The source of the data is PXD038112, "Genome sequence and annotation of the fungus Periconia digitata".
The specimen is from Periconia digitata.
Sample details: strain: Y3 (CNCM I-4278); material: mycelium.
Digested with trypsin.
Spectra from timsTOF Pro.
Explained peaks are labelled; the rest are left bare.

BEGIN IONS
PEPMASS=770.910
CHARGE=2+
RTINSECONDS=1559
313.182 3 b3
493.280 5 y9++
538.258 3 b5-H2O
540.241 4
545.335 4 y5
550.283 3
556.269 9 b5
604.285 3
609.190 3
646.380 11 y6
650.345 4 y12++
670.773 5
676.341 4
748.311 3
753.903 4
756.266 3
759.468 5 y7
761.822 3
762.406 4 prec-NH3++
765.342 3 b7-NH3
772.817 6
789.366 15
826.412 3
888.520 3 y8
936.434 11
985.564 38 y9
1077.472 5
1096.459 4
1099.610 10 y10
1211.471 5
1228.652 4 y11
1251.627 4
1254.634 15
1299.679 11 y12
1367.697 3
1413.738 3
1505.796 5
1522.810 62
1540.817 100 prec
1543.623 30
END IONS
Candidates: {"QLAENPEITATVVR": "99%"}
PTMs: none; Elemental formula: C66H113N19O23; Monoisotopic mass: 1539.8257 Da; Share of listed intensity explained: 51%; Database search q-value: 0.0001; Protein's organism: Periconia digitata; Cleavage: one end was not made by the enzyme; Stretches of unproven order: Q1-L2, A10-R14